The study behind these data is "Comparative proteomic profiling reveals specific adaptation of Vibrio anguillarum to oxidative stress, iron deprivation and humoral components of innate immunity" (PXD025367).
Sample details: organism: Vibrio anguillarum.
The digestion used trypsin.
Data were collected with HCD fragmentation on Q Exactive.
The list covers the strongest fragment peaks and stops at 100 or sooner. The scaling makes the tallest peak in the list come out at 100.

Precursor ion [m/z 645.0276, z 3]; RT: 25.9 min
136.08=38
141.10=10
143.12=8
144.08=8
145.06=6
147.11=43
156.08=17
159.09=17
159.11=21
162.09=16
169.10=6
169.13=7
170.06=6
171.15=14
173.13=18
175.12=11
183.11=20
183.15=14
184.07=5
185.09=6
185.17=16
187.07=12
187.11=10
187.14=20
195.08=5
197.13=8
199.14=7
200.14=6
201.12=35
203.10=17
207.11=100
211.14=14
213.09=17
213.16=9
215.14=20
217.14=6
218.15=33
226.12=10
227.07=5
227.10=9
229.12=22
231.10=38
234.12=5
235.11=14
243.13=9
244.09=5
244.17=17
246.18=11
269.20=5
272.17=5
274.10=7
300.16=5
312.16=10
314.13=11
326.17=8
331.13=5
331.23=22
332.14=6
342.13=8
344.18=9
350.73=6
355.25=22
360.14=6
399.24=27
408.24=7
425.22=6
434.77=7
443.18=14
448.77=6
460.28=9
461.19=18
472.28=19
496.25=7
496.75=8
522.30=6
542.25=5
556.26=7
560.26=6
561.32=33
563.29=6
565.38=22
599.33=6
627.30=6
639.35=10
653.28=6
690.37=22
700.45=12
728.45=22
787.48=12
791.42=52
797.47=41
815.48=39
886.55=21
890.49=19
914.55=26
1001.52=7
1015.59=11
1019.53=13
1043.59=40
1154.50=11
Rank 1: VVRPLYSVEVTETEIAK, probability 0.99
Modified residues: none
Calculated mass: 1932.0568 Da
Share of listed intensity explained: 62%
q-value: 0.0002
Order taken from the database: P4-L5
Interpreted peaks: 791.42 y7 | 147.11 y1 | 797.47 b7-H2O | 1043.59 b9 | 815.48 b7 | 231.10 int(TE) | 136.08 Imm-Y | 201.12 y2-NH3 | 218.15 y2 | 561.32 y5 | 399.24 b7-H2O^2 | 914.55 b8 | 355.25 b3 | 229.12 int(VE) | 565.38 b5 | 728.45 b6 | 690.37 y6 | 331.23 y3 | 886.55 a8 | 159.11 int(SV-CO) | 215.14 int(EI-CO) | 890.49 y8 | 461.19 int(TETE) | 203.10 int(TE-CO) | 213.09 int(TE-H2O) | 183.15 int(PL-CO) | 171.15 a2 | 211.14 int(PL) | 1019.53 y9 | 700.45 a6 | 787.48 a7 | 314.13 int(TET-H2O) | 1015.59 a9 | 187.11 int(SV) | 639.35 parent-NH3^3 | 243.13 int(EI) | 460.28 y4 | 344.18 int(TEI) | 342.13 int(ETE-H2O) | 326.17 int(TEI-H2O) | 199.14 b2 | 408.24 b7^2 | 1001.52 y9-H2O | 332.14 int(TET) | 522.30 b9^2 | 360.14 int(ETE) | 448.77 b8-H2O^2 | 200.14 y2-H2O | 169.10 int(SV-H2O)